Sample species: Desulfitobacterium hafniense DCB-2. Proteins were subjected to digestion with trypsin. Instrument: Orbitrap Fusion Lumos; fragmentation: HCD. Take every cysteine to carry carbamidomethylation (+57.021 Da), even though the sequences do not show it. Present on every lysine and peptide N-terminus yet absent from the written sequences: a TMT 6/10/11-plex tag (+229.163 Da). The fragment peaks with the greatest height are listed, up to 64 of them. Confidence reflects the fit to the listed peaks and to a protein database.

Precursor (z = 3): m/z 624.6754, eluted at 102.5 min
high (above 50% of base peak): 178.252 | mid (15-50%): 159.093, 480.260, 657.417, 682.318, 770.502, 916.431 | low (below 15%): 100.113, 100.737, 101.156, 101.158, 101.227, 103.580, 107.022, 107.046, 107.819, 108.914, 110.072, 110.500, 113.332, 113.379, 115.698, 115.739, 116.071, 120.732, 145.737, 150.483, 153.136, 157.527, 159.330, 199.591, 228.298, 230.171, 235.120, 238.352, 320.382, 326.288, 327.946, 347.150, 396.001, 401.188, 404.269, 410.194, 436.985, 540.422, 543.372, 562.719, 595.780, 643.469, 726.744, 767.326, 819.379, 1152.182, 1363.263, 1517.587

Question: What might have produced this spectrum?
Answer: ISLNLWPHSDFTGR
Confidence in the match: high, 99%
Also possible: -

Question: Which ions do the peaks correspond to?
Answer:
110.072: Imm-H
159.093: Imm-W
230.171: whole tag
235.120: int. PH
401.188: y7-H2O²⁺
410.194: y7²⁺
480.260: y4
543.372: b3
657.417: b4
682.318: y6
770.502: b5
819.379: y7
916.431: y8

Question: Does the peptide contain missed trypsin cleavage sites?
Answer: No, none.

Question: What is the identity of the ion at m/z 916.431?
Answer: Peak m/z 916.431 -> y8: the last 8 residues (PHSDFTGR), charge 1+.